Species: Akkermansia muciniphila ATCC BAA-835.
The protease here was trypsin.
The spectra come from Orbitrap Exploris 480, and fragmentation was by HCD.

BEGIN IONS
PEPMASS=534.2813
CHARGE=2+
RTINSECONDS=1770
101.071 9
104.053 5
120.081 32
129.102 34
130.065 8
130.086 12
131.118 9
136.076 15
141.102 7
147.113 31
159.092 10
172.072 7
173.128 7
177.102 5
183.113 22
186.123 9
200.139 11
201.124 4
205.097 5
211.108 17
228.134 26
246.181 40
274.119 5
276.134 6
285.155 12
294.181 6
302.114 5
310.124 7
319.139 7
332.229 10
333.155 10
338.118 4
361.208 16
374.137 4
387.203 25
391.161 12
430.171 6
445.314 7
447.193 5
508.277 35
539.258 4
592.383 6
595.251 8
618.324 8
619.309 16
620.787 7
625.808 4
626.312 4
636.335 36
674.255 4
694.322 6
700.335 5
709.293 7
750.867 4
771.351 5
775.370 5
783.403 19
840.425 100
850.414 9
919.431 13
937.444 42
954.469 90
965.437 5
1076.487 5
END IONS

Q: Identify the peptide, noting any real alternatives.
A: INGFQFDVK - 99%

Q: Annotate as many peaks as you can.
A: 101.071 (imm(Q)); 120.081 (imm(F)); 129.102 (y1-H2O); 130.086 (y1-NH3); 147.113 (y1); 172.072 (int. NG); 177.102 (int. GF-CO); 200.139 (a2); 205.097 (int. GF); 211.108 (b2-NH3); 228.134 (b2); 246.181 (y2); 276.134 (int. FQ); 285.155 (b3); 319.139 (int. NGF); 333.155 (int. GFQ); 361.208 (y3); 391.161 (int. QFD); 508.277 (y4); 618.324 (y5-H2O); 619.309 (y5-NH3); 636.335 (y5); 783.403 (y6); 840.425 (y7); 937.444 (y8-NH3); 954.469 (y8)